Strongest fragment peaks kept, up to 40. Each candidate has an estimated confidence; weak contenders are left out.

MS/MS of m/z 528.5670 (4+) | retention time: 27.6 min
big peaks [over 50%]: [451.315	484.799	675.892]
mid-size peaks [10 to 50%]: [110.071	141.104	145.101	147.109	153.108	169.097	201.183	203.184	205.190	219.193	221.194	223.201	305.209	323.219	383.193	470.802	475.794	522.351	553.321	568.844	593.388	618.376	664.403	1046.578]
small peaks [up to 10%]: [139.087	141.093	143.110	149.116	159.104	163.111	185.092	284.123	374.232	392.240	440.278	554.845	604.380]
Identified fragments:
451.315 y1
522.351 y2
593.388 y3
392.240 b1
484.799 b4 2+
568.844 b6 2+
618.376 b7 2+
675.892 b8 2+
475.794 b4-H2O 2+
169.097 internal PA
284.123 internal DPA
305.209 cleaved tag
First choice: (+304.21)-SSGK(+304.21)PAVDPAAAK(+304.21)
Estimated confidence: high, 99%
Modified residues: an iTRAQ 8-plex tag on the N-terminus, an iTRAQ 8-plex tag on K4 and an iTRAQ 8-plex tag on K13 | Monoisotopic mass: 2110.2514 Da | Precursor mass error: -5.9 ppm | Matched intensity: 49% | Cleavages seen: 8 of 12 | Measured neutral mass: 2110.239 Da

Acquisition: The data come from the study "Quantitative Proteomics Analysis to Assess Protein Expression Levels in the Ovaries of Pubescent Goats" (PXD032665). The sample is from Capra hircus. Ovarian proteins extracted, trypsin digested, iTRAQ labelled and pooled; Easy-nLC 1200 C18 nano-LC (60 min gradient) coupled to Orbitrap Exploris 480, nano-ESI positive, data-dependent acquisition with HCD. Conditions of this sample: strain: Anhui white goat; material: ovary; itraq mix: prepubertal and pubertal ovaries. Digestion protease: trypsin.